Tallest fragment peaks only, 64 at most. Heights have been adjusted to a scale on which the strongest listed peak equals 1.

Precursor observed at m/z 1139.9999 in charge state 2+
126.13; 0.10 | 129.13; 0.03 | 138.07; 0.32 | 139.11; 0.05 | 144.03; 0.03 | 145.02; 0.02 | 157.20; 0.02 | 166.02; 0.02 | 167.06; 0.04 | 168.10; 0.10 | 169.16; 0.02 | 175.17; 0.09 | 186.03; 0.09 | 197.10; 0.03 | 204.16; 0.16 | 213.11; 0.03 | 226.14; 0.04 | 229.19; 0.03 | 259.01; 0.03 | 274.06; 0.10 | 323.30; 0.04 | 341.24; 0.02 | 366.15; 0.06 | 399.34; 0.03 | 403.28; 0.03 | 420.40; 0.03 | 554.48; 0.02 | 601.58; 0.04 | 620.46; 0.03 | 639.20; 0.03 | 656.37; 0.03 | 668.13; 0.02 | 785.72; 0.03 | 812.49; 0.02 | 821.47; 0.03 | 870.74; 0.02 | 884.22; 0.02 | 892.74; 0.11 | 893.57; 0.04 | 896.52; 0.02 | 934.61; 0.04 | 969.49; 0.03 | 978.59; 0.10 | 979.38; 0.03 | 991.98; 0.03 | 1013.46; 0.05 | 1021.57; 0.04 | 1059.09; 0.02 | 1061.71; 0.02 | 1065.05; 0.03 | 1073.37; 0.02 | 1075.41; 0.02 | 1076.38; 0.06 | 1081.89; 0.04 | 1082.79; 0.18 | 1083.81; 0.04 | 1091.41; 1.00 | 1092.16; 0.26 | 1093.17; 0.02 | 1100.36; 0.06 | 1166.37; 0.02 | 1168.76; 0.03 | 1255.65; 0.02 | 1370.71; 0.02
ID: GVS(+79.97)GDREENSFSLNSSISSAR (0.95)
Precursor mass error: -0.5 ppm; Cleavages seen: 10 of 20; Organism: Mus musculus
Fragment matches: 175.17 -> y1; 420.40 -> y4; 620.46 -> y6; 821.47 -> y8; 934.61 -> y9; 1021.57 -> y10; 1168.76 -> y11; 1255.65 -> y12; 892.74 -> y16²⁺; 978.59 -> y18²⁺; 229.19 -> y2-NH3; 403.28 -> y4-NH3; 226.14 -> b3-H3PO4; 554.48 -> b6-H3PO4; 812.49 -> b8-H3PO4; 1013.46 -> b10-H3PO4; 129.13 -> a2; 1091.41 -> precursor-H3PO4²⁺

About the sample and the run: The origin of the sample is Mus musculus. MS instrument: Orbitrap Fusion Lumos. Fragment masses are of low resolution, good to about 0.5 m/z.